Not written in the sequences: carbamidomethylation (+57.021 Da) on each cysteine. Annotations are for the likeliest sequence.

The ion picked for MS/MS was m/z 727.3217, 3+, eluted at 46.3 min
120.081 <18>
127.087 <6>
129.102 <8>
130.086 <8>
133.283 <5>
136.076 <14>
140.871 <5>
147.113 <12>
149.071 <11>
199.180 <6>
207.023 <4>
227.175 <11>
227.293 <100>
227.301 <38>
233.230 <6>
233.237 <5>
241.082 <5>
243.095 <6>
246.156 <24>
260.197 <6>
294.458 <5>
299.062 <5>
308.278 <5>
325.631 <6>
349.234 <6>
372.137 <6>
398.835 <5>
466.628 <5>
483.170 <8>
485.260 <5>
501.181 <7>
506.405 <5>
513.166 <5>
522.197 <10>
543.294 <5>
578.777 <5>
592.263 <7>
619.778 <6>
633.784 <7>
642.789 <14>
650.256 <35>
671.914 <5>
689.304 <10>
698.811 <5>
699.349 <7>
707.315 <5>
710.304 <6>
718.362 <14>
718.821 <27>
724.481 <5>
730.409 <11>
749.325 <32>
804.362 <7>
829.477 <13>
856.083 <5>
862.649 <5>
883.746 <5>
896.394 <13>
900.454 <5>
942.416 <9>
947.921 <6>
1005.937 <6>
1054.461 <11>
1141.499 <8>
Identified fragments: 246.156 = y2 +AR, 650.256 = y5 +Q[Deamidated]CD, 325.631 = y5++, 749.325 = y6 +V, 896.394 = y7 +F, 1054.461 = y9 +GT, 1141.499 = y10 +S, 619.778 = y11++ +P, 543.294 = b5, 942.416 = b8 +HM[Oxidation]D, 592.263 = b11++ +PSG, 642.789 = b12++ +T, 633.784 = b12-H2O++, 707.315 = b13-H2O++, 127.087 = a2, 120.081 = imm F
Interpretation: GPQLFHM[Oxidation]DPSGTFVQ[Deamidated]CDAR
Probability correct: 70%
Close rivals: something else [30%]

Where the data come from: Species of origin: Homo sapiens. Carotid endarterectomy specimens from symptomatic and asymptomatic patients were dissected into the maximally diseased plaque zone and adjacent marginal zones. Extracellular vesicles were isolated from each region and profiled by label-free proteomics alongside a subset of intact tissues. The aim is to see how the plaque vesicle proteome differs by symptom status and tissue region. The digesting enzyme was trypsin. The peptide ions were fragmented by HCD; the mass spectrometer was Orbitrap Exploris 480.